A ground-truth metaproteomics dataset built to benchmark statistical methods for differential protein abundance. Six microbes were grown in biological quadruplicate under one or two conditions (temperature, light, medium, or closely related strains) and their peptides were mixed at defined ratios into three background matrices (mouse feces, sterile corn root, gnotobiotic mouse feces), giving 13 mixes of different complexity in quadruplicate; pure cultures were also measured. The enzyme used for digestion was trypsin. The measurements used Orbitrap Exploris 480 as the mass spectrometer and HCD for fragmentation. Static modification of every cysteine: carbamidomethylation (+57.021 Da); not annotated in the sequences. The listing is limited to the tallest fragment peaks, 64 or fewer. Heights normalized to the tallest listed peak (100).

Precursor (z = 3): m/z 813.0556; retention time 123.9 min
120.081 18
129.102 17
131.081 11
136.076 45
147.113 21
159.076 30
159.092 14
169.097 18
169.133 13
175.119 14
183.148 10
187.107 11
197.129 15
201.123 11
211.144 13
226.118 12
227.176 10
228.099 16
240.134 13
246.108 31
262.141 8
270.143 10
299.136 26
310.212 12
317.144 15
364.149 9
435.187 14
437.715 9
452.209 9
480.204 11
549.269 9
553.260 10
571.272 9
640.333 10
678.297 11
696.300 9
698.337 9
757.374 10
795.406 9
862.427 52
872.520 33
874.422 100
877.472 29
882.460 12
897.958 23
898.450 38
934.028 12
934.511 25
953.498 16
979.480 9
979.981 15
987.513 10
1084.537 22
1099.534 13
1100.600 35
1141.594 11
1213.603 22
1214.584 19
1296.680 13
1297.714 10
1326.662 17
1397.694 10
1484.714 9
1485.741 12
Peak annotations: 147.113 = y1, 262.141 = y2, 882.460 = y7, 953.498 = y8, 1084.537 = y9, 1326.662 = y11, 1397.694 = y12, 1484.714 = y13, 862.427 = y16^2, 897.958 = y17^2, 979.480 = y18^2, 159.076 = b2, 246.108 = b3, 317.144 = b4, 480.204 = b5, 129.102 = y1-H2O, 187.107 = y3-NH3^2, 228.099 = b3-H2O, 299.136 = b4-H2O, 696.300 = b7-H2O, 131.081 = a2, 240.134 = APA internal, 136.076 = immonium Y, 979.981 = y18^2 isotope
Proposed peptide: TGSAYYAPAASAIEMAESYLKDK, probability 0.99
Mods: none
Chemical formula: C108H165N25O37S
Matched intensity: 40%
Cleavages seen: 14 of 22
Measured neutral mass: 2436.145 Da
Order not shown by the fragments: T1-G2, P8-A10, I13-E14, E17-K21